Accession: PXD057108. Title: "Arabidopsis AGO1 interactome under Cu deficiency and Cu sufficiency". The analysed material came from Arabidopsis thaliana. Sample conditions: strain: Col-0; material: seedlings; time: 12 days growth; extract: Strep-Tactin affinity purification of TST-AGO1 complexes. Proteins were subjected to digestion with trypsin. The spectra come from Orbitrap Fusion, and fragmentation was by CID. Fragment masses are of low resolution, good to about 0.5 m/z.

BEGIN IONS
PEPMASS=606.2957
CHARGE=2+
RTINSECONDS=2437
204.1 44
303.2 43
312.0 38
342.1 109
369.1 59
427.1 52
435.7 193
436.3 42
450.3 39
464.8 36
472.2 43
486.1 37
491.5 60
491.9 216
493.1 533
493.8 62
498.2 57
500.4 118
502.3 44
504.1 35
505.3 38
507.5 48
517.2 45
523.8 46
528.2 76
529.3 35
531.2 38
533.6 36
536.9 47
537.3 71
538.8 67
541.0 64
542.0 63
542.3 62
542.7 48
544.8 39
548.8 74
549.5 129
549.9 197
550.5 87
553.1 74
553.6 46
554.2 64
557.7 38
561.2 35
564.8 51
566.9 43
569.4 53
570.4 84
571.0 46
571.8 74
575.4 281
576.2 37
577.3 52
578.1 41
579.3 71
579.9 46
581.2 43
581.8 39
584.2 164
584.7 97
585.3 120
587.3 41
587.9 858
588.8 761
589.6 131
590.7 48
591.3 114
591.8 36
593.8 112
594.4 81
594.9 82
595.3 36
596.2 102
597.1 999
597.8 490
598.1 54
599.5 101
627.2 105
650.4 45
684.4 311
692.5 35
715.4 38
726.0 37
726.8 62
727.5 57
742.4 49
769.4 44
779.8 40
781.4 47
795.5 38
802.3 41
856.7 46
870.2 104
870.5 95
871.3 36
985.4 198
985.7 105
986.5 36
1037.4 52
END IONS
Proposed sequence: LLDWGEEGHR
Estimated confidence: 99%
Modified residues: none
Molecular formula: C53H78N16O17
Theoretical neutral mass: 1210.5731 Da
Matched intensity: 29%
Fragment annotation:
mz,ion
342.1,b3
369.1,y3
435.7,y7^2
493.1,y8^2
498.2,y4
528.2,b4
529.3,b4+i
549.9,y9^2
585.3,b5
597.1,p-H2O^2
627.2,y5
684.4,y6
985.4,y8
1037.4,b9